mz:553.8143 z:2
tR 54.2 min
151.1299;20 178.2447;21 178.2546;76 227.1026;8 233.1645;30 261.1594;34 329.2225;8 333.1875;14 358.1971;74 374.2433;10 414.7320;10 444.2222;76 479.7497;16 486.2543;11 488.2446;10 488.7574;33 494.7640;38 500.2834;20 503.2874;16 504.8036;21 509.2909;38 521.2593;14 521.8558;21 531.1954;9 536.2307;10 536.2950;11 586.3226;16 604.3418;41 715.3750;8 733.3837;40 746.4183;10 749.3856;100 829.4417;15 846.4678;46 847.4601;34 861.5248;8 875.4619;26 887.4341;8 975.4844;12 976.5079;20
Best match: FLIEGTISRA
Probability: 99%
Monoisotopic mass: 1105.6132 Da | Precursor error: +0.8 ppm | Bonds covered: 5 of 9 | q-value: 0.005 | Protein: TBCC domain-containing protein 1 (TBCCD1, Q9NVR7) | Taxon: Homo sapiens | Measured neutral mass: 1105.614 Da
Ion assignments: y3 +SRA = 333.1875; y6 +GTI = 604.3418; y7 +E = 733.3837; y8 +I = 846.4678; b2 +FL = 261.1594; b3 +I = 374.2433; b4 +E = 503.2874; b9++ = 509.2909; y7-H2O = 715.3750; y8-NH3 = 829.4417; y8-H2O++ = 414.7320; b9-H2O++ = 500.2834; a2 = 233.1645

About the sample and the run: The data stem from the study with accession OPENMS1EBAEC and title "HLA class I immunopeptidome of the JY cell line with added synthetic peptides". Organism(s): Homo sapiens. Recorded for this sample: strain: JY cell line. Peptides analyzed as is, no protease digest. Fragmentation mode: CID.